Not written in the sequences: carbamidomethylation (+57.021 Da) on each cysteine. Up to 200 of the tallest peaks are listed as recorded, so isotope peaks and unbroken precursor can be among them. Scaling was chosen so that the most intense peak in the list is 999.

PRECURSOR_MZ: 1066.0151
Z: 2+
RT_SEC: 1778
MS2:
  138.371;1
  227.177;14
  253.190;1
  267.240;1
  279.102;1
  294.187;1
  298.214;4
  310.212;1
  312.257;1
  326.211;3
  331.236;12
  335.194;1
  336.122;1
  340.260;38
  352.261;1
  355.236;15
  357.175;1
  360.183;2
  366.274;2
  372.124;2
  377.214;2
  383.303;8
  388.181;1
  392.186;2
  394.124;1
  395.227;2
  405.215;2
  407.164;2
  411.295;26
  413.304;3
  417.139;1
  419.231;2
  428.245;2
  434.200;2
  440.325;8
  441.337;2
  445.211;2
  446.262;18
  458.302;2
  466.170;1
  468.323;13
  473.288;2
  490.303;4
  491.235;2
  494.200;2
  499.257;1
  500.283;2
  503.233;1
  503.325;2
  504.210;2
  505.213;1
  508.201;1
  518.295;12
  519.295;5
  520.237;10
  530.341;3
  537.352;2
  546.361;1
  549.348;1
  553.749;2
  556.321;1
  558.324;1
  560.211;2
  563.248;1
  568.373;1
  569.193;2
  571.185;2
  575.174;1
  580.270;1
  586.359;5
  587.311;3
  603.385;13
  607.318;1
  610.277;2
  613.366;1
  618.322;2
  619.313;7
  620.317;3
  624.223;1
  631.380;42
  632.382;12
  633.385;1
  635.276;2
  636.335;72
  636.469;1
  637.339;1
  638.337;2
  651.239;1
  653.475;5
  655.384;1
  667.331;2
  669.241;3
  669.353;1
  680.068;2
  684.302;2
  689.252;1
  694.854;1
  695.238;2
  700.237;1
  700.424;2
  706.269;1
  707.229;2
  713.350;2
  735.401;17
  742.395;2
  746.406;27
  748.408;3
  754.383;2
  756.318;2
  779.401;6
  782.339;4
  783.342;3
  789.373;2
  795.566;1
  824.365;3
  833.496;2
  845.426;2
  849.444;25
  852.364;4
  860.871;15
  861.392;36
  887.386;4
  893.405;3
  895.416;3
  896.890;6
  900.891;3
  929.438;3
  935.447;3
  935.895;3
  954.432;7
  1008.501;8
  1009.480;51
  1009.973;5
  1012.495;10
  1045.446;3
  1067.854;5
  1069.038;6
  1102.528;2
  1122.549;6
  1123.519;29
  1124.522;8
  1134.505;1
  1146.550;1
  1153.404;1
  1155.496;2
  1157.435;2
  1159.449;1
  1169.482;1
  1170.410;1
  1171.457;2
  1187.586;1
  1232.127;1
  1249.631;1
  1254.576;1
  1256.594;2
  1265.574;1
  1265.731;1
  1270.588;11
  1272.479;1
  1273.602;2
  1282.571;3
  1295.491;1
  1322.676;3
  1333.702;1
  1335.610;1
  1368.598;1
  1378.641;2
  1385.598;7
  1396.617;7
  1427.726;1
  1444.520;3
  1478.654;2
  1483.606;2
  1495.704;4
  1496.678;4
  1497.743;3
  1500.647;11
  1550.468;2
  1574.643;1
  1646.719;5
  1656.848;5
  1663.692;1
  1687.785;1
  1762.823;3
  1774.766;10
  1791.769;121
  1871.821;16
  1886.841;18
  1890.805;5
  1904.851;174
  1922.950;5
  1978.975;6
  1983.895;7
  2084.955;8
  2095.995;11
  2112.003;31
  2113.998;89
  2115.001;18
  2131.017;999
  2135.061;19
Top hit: LLLAGYDDFNCNVW(+3.99)DALK (90%)
PTMs: oxidation to kynurenine on W14; Molecular formula: C96H143N23O30S; Monoisotopic mass: 2130.0092 Da; Precursor mass error: +3.0 ppm; Cleavages seen: 15 of 17; Protein: Guanine nucleotide-binding protein G(I)/G(S)/G(T) subunit beta-1 (Gnb1, P62874); Protein's organism: Mus musculus; Observed mass: 2130.016 Da
Peaks accounted for:
ion	m/z
b2+	227.177
internal LLA	298.214
y3+	331.236
internal GYD	336.122
b3+	340.260
internal LLAG	355.236
a4+	383.303
internal YDD	394.124
internal LAGY	405.215
b4+	411.295
y4-H2O+	428.245
a5+	440.325
y4+	446.262
b5+	468.323
y9-NH3++	553.749
a6+	603.385
b6-H2O+	613.366
y5-H2O+	618.322
y5-NH3+	619.313
y5-NH3+ isotope	620.317
b6+	631.380
b6+ isotope	632.382
b6+ 2nd isotope	633.385
y5+	636.335
y5+ isotope	637.339
y11-H2O++	684.302
y6+	735.401
b7+	746.406
y7+	849.444
y14-NH3++	852.364
y14++	860.871
y15-H2O++	887.386
b9+	1008.501
y8+	1009.480
b10+	1122.549
y9+	1123.519
y9+ isotope	1124.522
a11+	1254.576
b11-NH3+	1265.574
y10+	1270.588
b11+	1282.571
y11-NH3+	1368.598
y11+	1385.598
b12+	1396.617
b13-NH3+	1478.654
y12-NH3+	1483.606
b13+	1495.704
y12+	1500.647
y13+	1663.692
y15-NH3+	1774.766
y15+	1791.769
b16+	1871.821
y16-H2O+	1886.841
y16+	1904.851
parent+	2131.017

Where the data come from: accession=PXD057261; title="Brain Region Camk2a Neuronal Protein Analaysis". The sample was obtained from Mus musculus. The sample: extract: BONCAT-labelled protein enrichment (DBCO beads). The proteins were cleaved with trypsin. Data were collected on timsTOF Pro.